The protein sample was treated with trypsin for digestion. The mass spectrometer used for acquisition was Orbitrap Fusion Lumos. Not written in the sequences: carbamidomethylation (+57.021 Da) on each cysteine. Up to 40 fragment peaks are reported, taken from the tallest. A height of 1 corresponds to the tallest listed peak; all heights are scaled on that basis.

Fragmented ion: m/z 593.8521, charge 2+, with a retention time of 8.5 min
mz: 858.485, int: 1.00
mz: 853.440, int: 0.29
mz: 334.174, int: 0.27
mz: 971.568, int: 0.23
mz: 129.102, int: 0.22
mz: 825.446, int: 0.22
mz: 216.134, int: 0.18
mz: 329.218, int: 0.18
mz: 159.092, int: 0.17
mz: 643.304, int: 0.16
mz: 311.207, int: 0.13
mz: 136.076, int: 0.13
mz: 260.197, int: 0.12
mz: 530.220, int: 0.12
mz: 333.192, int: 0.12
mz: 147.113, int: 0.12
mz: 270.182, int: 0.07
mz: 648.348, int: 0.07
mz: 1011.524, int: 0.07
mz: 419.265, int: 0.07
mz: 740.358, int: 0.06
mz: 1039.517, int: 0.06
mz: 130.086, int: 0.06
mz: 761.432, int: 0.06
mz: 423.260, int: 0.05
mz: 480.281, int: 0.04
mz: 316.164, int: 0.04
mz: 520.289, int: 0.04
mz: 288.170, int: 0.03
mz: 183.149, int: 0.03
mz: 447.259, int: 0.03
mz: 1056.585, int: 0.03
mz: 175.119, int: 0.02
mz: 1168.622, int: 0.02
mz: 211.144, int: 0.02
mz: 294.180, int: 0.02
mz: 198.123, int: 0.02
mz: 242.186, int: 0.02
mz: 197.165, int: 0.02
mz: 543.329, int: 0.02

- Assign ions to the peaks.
  - 175.119: y1 +R
- 520.289: y4 +TIM
- 648.348: y5 +Q
- 761.432: y6 +L
- 858.485: y7 +P
- 971.568: y8 +L
- 216.134: b2 +SK
- 329.218: b3 +L
- 270.182: b5++ +PL
- 316.164: y5-NH3++
- 198.123: b2-H2O
- 311.207: b3-H2O
- 183.149: internal LP-CO
- 211.144: internal LP
- 242.186: internal KL

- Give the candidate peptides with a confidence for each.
  * SKLPLQTIMR (confidence 0.99)

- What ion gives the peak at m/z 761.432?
  m/z 761.432 = y6; the last 6 residues (LQTIMR), charge 1+.